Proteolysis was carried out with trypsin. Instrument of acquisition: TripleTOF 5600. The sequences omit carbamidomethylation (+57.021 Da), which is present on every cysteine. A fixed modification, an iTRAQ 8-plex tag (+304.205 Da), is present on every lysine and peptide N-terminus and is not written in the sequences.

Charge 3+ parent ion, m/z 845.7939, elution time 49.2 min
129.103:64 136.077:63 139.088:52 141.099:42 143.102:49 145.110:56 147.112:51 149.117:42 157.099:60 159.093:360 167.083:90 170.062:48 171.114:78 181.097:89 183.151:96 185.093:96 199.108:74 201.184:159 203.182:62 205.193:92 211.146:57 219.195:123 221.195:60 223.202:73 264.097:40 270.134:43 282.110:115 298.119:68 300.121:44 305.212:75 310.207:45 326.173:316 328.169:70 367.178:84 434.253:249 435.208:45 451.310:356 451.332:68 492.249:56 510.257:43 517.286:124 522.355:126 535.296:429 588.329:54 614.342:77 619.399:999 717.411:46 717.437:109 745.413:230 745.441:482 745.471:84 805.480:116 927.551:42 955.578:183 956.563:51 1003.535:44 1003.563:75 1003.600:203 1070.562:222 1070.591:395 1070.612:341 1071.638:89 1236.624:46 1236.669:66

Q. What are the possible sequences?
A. ETPLPIDPSMFPTWPAK - very high, 99%

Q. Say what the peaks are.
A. 451.310: y1 +K | 522.355: y2 +A | 619.399: y3 +P | 310.207: y3++ | 805.480: y4 +W | 1003.600: y6 +PT | 434.253: b1 +E | 535.296: b2 +T | 745.441: b4 +PL | 955.578: b6 +PI | 1070.612: b7 +D | 517.286: b2-H2O | 614.342: b3-H2O | 1236.669: b9-H2O | 167.083: PS-H2O internal | 171.114: TP-CO internal | 181.097: TP-H2O internal | 183.151: PL-CO internal | 185.093: PS internal | 199.108: TP internal | 211.146: PL internal | 282.110: DPS-H2O internal | 300.121: DPS internal | 326.173: PID internal | 510.257: PIDPS internal | 159.093: immonium W | 305.212: whole tag

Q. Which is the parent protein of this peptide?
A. Protein kinase domain-containing protein (CDK11, A0ABI8ADP5), residues 703 to 719.

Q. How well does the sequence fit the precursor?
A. We calculate m/z 845.7974, so the error is -4.2 ppm.